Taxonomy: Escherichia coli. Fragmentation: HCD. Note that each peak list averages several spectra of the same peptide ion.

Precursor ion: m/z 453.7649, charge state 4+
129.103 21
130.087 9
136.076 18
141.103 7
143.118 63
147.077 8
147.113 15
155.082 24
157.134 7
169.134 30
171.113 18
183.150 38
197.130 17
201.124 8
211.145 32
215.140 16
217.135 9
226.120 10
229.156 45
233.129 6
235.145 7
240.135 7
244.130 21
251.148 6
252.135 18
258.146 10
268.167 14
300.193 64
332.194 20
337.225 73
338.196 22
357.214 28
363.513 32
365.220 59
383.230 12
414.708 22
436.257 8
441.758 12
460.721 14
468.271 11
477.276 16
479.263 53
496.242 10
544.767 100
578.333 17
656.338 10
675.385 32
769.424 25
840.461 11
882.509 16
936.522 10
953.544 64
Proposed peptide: QLREELLAIAPVFGQK
Match confidence: 99%
Mods: none | Intensity explained: 31% | Cleavages seen: 9 of 15 | Protein match: Stringent starvation protein A (sspA, P0ACA3) | Location: 131-146 | Taxon: Escherichia coli | Residues the ladder does not order: Q1-E5, I9-A10, G14-Q15
Interpreted peaks:
953.544 b_8
479.263 y_4
675.385 y_6
769.424 b_6
338.196 y_6^2+
129.103 y_1-H2O
332.194 y_3
578.333 y_5
477.276 b_8^2+
882.509 b_7
147.113 y_1
268.167 internal APV
441.758 b_7^2+
468.271 b_8-H2O^2+
936.522 b_8-NH3
258.146 y_2-NH3
656.338 b_5
130.087 y_1-NH3
240.135 y_4^2+